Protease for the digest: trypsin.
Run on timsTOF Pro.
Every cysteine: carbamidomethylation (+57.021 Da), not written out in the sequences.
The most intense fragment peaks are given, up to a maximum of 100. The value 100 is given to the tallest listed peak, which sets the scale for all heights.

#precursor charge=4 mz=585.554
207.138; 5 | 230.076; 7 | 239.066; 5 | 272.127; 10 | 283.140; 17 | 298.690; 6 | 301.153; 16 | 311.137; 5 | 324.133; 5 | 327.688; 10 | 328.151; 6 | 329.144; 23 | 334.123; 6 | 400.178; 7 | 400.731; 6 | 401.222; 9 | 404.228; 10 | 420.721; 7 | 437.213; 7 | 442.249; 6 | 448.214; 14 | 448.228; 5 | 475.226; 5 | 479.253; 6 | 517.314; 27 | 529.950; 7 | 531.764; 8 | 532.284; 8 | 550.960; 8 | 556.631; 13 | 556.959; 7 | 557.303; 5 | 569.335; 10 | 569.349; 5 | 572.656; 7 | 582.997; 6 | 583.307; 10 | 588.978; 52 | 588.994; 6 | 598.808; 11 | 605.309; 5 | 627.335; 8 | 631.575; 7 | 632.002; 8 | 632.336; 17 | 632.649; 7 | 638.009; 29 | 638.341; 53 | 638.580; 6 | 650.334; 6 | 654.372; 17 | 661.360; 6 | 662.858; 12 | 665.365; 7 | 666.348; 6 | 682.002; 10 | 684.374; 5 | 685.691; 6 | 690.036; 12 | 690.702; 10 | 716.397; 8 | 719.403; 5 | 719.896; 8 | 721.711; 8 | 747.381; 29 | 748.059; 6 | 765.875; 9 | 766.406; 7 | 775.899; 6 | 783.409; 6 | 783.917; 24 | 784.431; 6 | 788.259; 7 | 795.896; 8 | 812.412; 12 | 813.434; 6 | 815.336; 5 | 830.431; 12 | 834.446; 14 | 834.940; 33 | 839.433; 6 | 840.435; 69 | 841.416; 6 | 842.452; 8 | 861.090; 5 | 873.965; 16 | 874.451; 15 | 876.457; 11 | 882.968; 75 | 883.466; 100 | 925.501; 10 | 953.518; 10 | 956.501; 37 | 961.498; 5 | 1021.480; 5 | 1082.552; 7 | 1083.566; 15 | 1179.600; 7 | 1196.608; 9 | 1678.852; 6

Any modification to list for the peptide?
No modifications to list.

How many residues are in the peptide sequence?
21 residues long.

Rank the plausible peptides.
VGDGVFPTELKNEIGEHLQTR
Probability correct: 0.99

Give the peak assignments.
b3 = 272.127, a4 = 301.153, b4-H2O = 311.137, int. GEH = 324.133, y5²⁺ = 327.688, int. PTE = 328.151, b4 = 329.144, int. GVFP = 401.222, y3 = 404.228, y7²⁺ = 420.721, int. IGEH = 437.213, y4 = 517.314, y14³⁺ = 556.631, int. PTELK = 569.335, y15³⁺ = 588.978, y10²⁺ = 598.808, y16³⁺ = 638.009, y16³⁺ 13C = 638.341, y5 = 654.372, y11²⁺ = 662.858, y18³⁺ = 690.036, y12²⁺ = 719.403, y20³⁺ = 747.381, y6 = 783.409, y13²⁺ = 783.917, y14²⁺ = 834.446, y7 = 840.435, y15-H2O²⁺ = 873.965, y15-NH3²⁺ = 874.451, y15²⁺ = 882.968, y15²⁺ 13C = 883.466, y8 = 953.518, y16²⁺ = 956.501, y9 = 1082.552, y19-NH3²⁺ = 1083.566, y10 = 1196.608

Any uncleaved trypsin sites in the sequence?
1; cleavage was missed after K11.

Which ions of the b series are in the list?
b3 and b4.

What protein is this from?
Adenylosuccinate synthetase (XAT740_LOCUS10128, A0A814CK25, Adineta ricciae), residues 294 to 314 (not unique: other genes encoding it, 9).

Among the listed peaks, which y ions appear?
y3, y4, y5, y6, y7, y8, y9, y10, y11, y12, y13, y14, y15, y16, y18 and y20.